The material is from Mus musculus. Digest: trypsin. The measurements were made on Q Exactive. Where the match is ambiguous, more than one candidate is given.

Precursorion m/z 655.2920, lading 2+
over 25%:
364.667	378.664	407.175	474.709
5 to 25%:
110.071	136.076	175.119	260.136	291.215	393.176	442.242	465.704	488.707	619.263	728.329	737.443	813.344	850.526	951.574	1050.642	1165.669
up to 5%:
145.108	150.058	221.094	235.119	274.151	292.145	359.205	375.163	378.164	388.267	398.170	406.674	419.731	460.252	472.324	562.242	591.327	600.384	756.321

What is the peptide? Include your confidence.
[+144.1021]-EAC[+57.0215]GGHGYLAM, 99%

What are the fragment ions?
150.058 y1+; 221.094 y2+; 274.151 b1+; 562.242 b4+; 619.263 b5+; 756.321 b6+; 378.664 b6++; 813.344 b7+; 407.175 b7++; 488.707 b8++; 398.170 b7-H2O++; 728.329 a6+; 110.071 H immonium; 136.076 Y immonium; 145.108 whole tag

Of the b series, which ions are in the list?
b1, b4, b5, b6, b7 and b8.

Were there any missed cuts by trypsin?
No missed cleavages.